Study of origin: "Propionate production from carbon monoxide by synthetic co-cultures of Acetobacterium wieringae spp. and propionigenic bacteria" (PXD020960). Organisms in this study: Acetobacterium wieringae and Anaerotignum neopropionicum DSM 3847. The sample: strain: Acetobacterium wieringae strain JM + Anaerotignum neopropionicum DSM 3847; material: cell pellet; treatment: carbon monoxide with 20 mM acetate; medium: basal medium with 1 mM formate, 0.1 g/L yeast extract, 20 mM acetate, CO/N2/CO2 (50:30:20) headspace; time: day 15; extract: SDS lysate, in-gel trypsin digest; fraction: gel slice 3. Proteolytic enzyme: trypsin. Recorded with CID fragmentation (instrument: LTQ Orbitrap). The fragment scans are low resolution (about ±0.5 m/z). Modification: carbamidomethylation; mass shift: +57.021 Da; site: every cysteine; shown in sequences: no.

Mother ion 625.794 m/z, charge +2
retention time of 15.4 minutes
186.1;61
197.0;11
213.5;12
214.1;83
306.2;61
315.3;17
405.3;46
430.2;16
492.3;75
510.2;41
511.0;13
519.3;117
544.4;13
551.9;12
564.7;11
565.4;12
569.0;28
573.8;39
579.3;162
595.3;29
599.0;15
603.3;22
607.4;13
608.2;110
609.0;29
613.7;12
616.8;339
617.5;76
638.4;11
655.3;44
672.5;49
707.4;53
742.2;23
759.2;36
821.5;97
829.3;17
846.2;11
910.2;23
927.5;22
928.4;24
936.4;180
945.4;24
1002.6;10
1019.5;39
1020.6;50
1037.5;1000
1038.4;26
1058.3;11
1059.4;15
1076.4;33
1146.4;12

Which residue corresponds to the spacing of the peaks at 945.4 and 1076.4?
With a residue mass of 131.0, methionine (M) matches the gap of 131.0.

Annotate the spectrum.
306.2 is y2; 405.3 is y3; 492.3 is y4; 579.3 is y5; 707.4 is y6; 821.5 is y7; 936.4 is y8; 1037.5 is y9; 519.3 is y9 2+; 569.0 is y10 2+; 214.1 is b2; 672.5 is b6; 759.2 is b7; 945.4 is b9; 1076.4 is b10; 1019.5 is y9-H2O; 1020.6 is y9-NH3; 655.3 is b6-NH3; 742.2 is b7-NH3; 927.5 is b9-H2O; 928.4 is b9-NH3; 186.1 is a2; 616.8 is parent-H2O 2+; 1038.4 is y9 M+1

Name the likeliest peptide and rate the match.
1. NVTDNQSSVMR	0.99

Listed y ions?
y2, y3, y4, y5, y6, y7, y8, y9 and y10.

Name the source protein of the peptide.
Methylenetetrahydrofolate reductase (yitJ, A0A1F2PCV5, Acetobacterium wieringae), residues 45 to 55.

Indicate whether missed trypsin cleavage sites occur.
No missed cleavages.